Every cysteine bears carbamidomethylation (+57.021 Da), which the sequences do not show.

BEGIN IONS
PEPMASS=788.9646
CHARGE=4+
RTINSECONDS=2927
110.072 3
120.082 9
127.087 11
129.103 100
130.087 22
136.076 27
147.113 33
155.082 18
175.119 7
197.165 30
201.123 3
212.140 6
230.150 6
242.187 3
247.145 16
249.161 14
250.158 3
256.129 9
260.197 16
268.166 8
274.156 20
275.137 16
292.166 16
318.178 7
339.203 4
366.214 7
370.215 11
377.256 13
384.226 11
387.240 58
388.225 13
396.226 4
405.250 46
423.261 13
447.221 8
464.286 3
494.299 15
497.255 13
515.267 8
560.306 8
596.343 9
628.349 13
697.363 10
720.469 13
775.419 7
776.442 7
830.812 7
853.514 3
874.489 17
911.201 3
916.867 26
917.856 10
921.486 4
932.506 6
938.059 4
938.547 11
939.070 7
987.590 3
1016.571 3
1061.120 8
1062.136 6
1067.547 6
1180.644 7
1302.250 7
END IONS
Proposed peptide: KYIPGTKMIFVGIKKKEERADLIAYLK (high)
Modifications: none
Elemental formula: C148H246N36O37S
Theoretical neutral mass: 3151.8195 Da
Error: +3.1 ppm
Explained intensity: 70%
Organism: Homo sapiens
Measured neutral mass: 3151.829 Da
Order not fixed by the main ion series: K1-Y2, P4-I9, G12-E17, E18-D21
Assignments:
120.082: immonium F
127.087: internal PG-CO
129.103: y1-H2O
130.087: y1-NH3
136.076: immonium Y
147.113: y1
155.082: internal PG
212.140: internal TK-H2O
230.150: internal TK
242.187: y2-H2O
247.145: internal FV
256.129: internal PGT
260.197: y2
268.166: internal IPG
274.156: b2-H2O
275.137: b2-NH3
292.166: b2
377.256: a3
384.226: internal PGTK
387.240: b3-H2O
388.225: b3-NH3
405.250: b3
423.261: y3
494.299: y4
515.267: internal PGTKM
596.343: y10²⁺
628.349: internal PGTKMI
720.469: y6
916.867: y24³⁺
938.059: y16²⁺
987.590: y17²⁺
1061.120: y18²⁺

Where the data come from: Derived from Homo sapiens. The proteins underwent trypsin digestion. The peptide ions were fragmented by HCD.